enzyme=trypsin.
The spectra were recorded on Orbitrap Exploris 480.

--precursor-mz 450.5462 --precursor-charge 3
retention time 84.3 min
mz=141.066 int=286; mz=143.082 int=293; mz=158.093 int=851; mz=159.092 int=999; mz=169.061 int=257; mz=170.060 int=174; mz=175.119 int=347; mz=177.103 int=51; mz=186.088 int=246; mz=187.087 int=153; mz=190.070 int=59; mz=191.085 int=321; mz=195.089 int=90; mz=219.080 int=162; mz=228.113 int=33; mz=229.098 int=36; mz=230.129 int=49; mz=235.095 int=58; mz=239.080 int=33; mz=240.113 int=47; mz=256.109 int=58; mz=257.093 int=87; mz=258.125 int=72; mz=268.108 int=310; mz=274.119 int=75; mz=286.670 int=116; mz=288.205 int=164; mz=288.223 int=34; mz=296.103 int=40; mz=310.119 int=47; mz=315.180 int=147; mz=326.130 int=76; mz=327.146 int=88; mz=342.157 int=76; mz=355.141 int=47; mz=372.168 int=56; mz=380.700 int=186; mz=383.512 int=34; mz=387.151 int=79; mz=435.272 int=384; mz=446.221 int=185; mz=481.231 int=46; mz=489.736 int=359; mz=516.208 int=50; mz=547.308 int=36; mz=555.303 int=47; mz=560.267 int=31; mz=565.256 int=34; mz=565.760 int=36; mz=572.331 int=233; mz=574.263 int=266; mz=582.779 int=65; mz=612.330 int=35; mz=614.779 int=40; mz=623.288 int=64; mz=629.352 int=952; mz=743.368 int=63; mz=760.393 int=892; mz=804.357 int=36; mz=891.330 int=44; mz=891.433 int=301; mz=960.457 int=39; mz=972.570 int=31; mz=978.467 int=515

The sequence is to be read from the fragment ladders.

Precursor neutral mass is 1348.617 Da (m/z 450.5462, charge state 3+).

With water plus a proton (19.018) as the starting point, the y ladder from the C-terminus reads:
y1 175.119: +156.101 = R
y2 288.205: +113.086 = L/I
y3 435.272: +147.067 = F
y4 572.331: +137.059 = H
y5 629.352: +57.021 = G
y6 760.393: +131.041 = M
y7 891.433: +131.040 = M
y8 978.467: +87.034 = S
Taking the last y ion from MH+ leaves 371.16 = an open gap

From the N-terminus, the b series, with one proton (1.007) as its origin:
b2 186.088: +185.081 = perhaps A + N, or G + Q (order unknown)
b3 372.168: +186.080 = W

Partial sequence: [gap 185.081]WSMMGHFLR. Mass does not tell L from I, so L stands for either.

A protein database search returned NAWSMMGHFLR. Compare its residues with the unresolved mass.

Gap 185.081 -> NA (185.080)
Calculated mass 1348.617 Da; observed 1348.617 Da.

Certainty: 99%
Peak annotations:
m/z 158.093: a(2)
m/z 159.092: W immonium
m/z 169.061: b(2)-17
m/z 175.119: y(1)
m/z 186.088: b(2)
m/z 191.085: int. SM-28
m/z 195.089: int. GH
m/z 219.080: int. SM
m/z 230.129: int. AW-28
m/z 256.109: int. WS-18
m/z 258.125: int. AW
m/z 274.119: int. WS
m/z 286.670: y(4)^2+
m/z 288.205: y(2)
m/z 315.180: y(5)^2+
m/z 326.130: int. MGH
m/z 342.157: int. GHF
m/z 355.141: b(3)-17
m/z 372.168: b(3)
m/z 380.700: y(6)^2+
m/z 435.272: y(3)
m/z 446.221: y(7)^2+
m/z 489.736: y(8)^2+
m/z 555.303: y(4)-17
m/z 572.331: y(4)
m/z 574.263: y(9)-17^2+
m/z 582.779: y(9)^2+
m/z 612.330: y(5)-17
m/z 629.352: y(5)
m/z 743.368: y(6)-17
m/z 760.393: y(6)
m/z 891.433: y(7)
m/z 960.457: y(8)-18
m/z 978.467: y(8)